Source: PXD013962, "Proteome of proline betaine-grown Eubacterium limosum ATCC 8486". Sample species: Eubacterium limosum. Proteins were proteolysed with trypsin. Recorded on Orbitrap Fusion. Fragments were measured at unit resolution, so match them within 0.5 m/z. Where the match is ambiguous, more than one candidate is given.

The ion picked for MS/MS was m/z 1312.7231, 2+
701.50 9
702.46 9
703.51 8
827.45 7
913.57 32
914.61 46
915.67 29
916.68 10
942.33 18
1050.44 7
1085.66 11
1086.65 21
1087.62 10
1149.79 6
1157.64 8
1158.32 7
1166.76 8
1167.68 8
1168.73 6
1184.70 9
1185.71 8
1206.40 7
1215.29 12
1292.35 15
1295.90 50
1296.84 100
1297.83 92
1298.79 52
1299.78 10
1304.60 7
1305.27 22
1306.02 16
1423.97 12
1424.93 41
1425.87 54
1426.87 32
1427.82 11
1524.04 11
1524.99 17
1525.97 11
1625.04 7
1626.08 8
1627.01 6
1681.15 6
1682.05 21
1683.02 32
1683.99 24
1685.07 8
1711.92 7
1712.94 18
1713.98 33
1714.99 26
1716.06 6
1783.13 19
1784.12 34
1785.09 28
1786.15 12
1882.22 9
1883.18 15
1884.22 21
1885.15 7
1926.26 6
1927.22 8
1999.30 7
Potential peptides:
1. VVNSQTDVTGTVKPLGDLVWAGVLR [90%]
Modified residues: none; Calculated monoisotopic mass: 2623.4334 Da; Precursor error: -0.6 ppm; Explained intensity: 12%; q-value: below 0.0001; Order taken from the database: V1-T9, G10-V12, P14-D17, L18-V19, W20-R25
Explained peaks: 701.50 (y6) | 913.57 (y8) | 1295.90 (y12) | 1423.97 (y13) | 1681.15 (y16) | 1711.92 (b17) | 1184.70 (b12-NH3) | 1085.66 (y10 or b11-NH3) | 1185.71 (b12-NH3 isotope)